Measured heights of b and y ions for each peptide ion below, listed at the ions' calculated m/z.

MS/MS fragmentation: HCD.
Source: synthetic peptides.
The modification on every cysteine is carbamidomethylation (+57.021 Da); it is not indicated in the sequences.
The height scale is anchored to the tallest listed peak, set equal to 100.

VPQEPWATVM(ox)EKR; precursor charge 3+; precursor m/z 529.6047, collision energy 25
197.128 ... 27 b2
303.214 ... 20 y2
390.208 ... 20 y6++
425.726 ... 7 y7++
454.230 ... 20 b4
567.292 ... 67 y9++
579.292 ... 33 y4
631.814 ... 40 y10++
678.360 ... 13 y5
695.843 ... 80 y11++
744.369 ... 100 y12++
779.408 ... 13 y6
808.399 ... 13 b7

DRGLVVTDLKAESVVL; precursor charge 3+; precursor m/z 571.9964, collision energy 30
132.102 ... 100 y1
231.170 ... 47 y2
272.135 ... 3 b2
320.692 ... 2 b6++
371.216 ... 2 b7++
442.241 ... 10 b4
485.272 ... 3 b9++
541.309 ... 39 b5
549.319 ... 7 b10++
584.838 ... 14 b11++
640.378 ... 48 b6
649.359 ... 24 b12++
692.875 ... 26 b13++
741.425 ... 19 b7
742.409 ... 35 b14++
791.944 ... 10 b15++
856.452 ... 38 b8
969.536 ... 49 b9
1097.631 ... 8 b10
1168.668 ... 2 b11
1297.711 ... 2 b12

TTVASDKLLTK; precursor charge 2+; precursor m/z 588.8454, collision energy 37
147.113 ... 25 y1
203.103 ... 84 b2
248.160 ... 34 y2
302.171 ... 13 b3
361.245 ... 22 y3
373.208 ... 3 b4
402.745 ... 10 y7++
438.263 ... 22 y8++
474.329 ... 27 y4
487.798 ... 17 y9++
538.322 ... 9 y10++
575.267 ... 1 b6
602.424 ... 30 y5
703.362 ... 2 b7
717.451 ... 16 y6
804.483 ... 59 y7
816.446 ... 8 b8
875.520 ... 100 y8
929.530 ... 4 b9
974.588 ... 43 y9
1075.636 ... 4 y10

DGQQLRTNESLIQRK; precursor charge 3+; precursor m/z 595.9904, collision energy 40
147.113 ... 18 y1
173.056 ... 45 b2
216.140 ... 3 y3++
272.682 ... 11 y4++
301.114 ... 30 b3
303.214 ... 13 y2
329.224 ... 6 y5++
372.740 ... 8 y6++
429.173 ... 10 b4
431.272 ... 64 y3
521.749 ... 2 b9++
542.257 ... 3 b5
544.357 ... 100 y4
622.857 ... 30 y10++
657.441 ... 45 y5
679.399 ... 83 y11++
698.358 ... 9 b6
742.379 ... 11 b13++
743.428 ... 68 y12++
744.473 ... 55 y6
807.458 ... 10 y13++
835.968 ... 4 y14++
873.515 ... 14 y7
913.449 ... 10 b8
987.558 ... 8 y8
1042.491 ... 8 b9
1088.606 ... 8 y9
1129.523 ... 5 b10

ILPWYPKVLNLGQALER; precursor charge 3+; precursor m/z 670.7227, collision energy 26
227.175 ... 19 b2
417.246 ... 3 y3
488.283 ... 8 y4
556.825 ... 3 y10++
616.341 ... 5 y5
620.872 ... 3 y11++
669.399 ... 35 y12++
673.371 ... 27 b5
750.930 ... 54 y13++
786.447 ... 5 y7
843.970 ... 24 y14++
892.496 ... 100 y15++
900.490 ... 8 y8
1013.574 ... 5 y9
1112.642 ... 3 y10
1337.790 ... 5 y12